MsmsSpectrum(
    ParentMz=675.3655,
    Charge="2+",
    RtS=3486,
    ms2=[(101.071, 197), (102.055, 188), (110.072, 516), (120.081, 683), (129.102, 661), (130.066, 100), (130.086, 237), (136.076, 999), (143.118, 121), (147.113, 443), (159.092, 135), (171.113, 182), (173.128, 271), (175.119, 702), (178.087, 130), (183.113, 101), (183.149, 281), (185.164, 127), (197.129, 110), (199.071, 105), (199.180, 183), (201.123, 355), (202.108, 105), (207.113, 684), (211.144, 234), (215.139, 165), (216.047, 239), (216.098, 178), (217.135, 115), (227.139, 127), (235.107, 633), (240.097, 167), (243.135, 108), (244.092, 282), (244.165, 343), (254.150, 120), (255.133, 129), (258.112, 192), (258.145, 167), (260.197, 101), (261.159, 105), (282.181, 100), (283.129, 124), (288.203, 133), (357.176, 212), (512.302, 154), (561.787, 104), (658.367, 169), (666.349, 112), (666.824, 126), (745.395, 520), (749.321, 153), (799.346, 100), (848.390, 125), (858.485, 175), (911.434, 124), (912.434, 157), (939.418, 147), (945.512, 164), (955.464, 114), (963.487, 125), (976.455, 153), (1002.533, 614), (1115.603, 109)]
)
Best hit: SFLGSISQQNIR
Confidence: near certain, 99%
Modifications: none; Precursor error: +4.8 ppm; Bond coverage: 8 of 11; From protein: PIH1 domain-containing protein 1 (Pih1d1, Q9CQJ2); Position in protein: 169-180; Taxon: Mus musculus; Residues the ladder does not order: S1-F2, Q8-N10
Fragment ions: 101.071 Q immonium, 120.081 F immonium, 175.119 y1, 207.113 a2, 235.107 b2, 258.145 int(LGS), 288.203 y2, 658.367 y5, 745.395 y6, 858.485 y7, 945.512 y8, 1002.533 y9

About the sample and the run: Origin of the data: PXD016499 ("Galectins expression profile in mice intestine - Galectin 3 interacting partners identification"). The origin of the sample is Mus musculus. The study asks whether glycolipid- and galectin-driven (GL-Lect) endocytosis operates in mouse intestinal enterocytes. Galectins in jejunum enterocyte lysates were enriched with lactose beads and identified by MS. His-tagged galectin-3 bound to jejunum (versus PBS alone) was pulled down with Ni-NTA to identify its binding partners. Experimental condition: strain: C57BL/6; material: jejunum enterocytes. The protease here was trypsin. Peptide fragmentation: HCD.